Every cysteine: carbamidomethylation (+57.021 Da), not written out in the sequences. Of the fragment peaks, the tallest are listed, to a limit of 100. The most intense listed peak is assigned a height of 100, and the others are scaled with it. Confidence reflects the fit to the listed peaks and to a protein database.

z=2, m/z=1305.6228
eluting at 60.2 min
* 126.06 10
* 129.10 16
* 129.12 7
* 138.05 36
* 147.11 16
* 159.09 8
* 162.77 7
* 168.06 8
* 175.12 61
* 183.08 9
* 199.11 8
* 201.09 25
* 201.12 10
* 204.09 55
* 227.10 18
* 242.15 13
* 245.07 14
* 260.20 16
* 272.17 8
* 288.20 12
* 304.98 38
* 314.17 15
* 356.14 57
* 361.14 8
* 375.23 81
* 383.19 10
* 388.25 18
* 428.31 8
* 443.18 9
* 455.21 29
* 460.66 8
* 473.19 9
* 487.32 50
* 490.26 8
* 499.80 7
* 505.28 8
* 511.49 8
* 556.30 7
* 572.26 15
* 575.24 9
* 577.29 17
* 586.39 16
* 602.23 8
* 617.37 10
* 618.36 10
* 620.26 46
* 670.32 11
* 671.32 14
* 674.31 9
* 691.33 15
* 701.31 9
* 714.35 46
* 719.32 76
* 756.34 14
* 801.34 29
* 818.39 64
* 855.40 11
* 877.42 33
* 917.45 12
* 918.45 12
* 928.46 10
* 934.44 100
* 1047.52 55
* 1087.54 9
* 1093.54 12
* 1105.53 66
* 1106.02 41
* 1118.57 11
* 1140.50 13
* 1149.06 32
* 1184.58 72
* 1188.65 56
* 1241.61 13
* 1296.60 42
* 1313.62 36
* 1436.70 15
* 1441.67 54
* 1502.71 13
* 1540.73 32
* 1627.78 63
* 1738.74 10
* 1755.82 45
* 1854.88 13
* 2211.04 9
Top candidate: EALSPEEVQSVQEHLGYHSDSLR (prob. 99%)
PTMs: none
Chemical formula: C111H172N32O41
Explained intensity: 53%
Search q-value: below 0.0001
Neutral mass: 2609.231 Da
Matched peaks: 175.12 (y1) | 183.08 (b2-18) | 199.11 (int PE-28) | 201.09 (b2) | 201.12 (int LS) | 227.10 (int PE) | 288.20 (y2) | 314.17 (b3) | 356.14 (int PEE) | 375.23 (y3) | 383.19 (b4-18) | 443.18 (int SPEE) | 455.21 (int PEEV) | 490.26 (y4) | 577.29 (y5) | 714.35 (y6) | 756.34 (b7) | 855.40 (b8) | 877.42 (y7) | 934.44 (y8) | 1047.52 (y9) | 1105.53 (y19(2+)) | 1149.06 (y20(2+)) | 1184.58 (y10) | 1296.60 (precursor-18(2+)) | 1313.62 (y11) | 1441.67 (y12) | 1540.73 (y13) | 1627.78 (y14) | 1755.82 (y15) | 1854.88 (y16)

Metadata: Source organism: Mus musculus. Sample conditions: material: male germ cells; time: round spermatids; fraction: fraction 1. Proteins were subjected to digestion with trypsin. The instrument was Q Exactive HF, and the fragmentation method was HCD.